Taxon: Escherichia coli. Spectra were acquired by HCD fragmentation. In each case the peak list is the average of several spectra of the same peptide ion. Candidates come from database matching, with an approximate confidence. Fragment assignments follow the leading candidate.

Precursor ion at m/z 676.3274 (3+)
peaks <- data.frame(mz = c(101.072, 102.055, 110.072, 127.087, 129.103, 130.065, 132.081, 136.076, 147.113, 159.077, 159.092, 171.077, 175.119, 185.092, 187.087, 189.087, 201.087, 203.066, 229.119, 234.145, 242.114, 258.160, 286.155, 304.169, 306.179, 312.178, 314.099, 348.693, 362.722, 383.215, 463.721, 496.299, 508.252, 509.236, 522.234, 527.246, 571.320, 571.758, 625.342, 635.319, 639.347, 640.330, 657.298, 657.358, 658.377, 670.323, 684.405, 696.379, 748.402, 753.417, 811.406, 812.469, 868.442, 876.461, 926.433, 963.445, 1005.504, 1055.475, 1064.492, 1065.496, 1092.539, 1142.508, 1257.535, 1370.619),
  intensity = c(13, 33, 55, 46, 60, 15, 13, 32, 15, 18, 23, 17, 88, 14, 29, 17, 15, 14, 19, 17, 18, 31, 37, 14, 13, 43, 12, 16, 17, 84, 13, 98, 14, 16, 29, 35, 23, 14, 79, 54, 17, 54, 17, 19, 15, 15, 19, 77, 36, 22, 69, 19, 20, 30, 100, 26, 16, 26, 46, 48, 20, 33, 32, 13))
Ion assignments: y1 +R (175.12), y2 +H (312.18), y3 +A (383.22), y4 +L (496.30), y5 +E (625.34), y6 +A (696.38), y6^2 (348.69), y7 +D (811.41), y8 +D (926.43), y8^2 (463.72), y9 +E (1055.48), y10 +S (1142.51), y10^2 (571.76), y11 +D (1257.54), y12 +L (1370.62), b6 (657.36), y5-18^2 (304.17), b5-17 (527.25), b6-18 (639.35), b6-17 (640.33), b7-17 (753.42), b8-17 (868.44), b12-18^2 (657.30), a1 (101.07), parent-18^3 (670.32), internal-AE (201.09), internal-DS (203.07), internal-LD (229.12), Imm-E (102.06), Imm-H (110.07)
Call: QTDKAILDSEDDAELAHR - 0.99
PTMs: none
Residues the ladder does not order: Q1-I6